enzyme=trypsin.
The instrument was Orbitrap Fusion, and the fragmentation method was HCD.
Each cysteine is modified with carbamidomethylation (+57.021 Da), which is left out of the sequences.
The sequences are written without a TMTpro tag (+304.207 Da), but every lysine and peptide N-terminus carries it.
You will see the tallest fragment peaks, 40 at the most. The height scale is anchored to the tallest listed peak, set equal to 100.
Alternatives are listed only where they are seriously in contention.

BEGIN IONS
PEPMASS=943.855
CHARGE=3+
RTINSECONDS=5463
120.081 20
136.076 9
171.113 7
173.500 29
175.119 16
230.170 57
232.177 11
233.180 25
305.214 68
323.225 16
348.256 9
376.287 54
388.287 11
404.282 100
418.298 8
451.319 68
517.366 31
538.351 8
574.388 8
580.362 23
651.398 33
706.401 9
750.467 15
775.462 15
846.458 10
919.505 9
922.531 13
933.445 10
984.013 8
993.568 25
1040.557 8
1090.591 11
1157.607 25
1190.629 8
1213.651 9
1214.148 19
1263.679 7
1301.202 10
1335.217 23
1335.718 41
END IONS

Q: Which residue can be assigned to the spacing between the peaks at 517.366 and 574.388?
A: The interval measures 57.022 and matches glycine (G), residue mass 57.021.

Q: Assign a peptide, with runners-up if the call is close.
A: VIGSNFAPTVERDEFLVAEK (confidence 0.99)

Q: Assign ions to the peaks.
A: 120.08 imm(F); 171.11 IG internal; 305.21 whole tag; 376.29 a1; 404.28 b1; 451.32 y1; 517.37 b2; 574.39 b3; 580.36 y2; 651.40 y3; 750.47 y4; 775.46 b5; 922.53 b6; 984.01 b15^2; 993.57 b7; 1040.56 b16^2; 1213.65 y19^2; 1214.15 y19^2 13C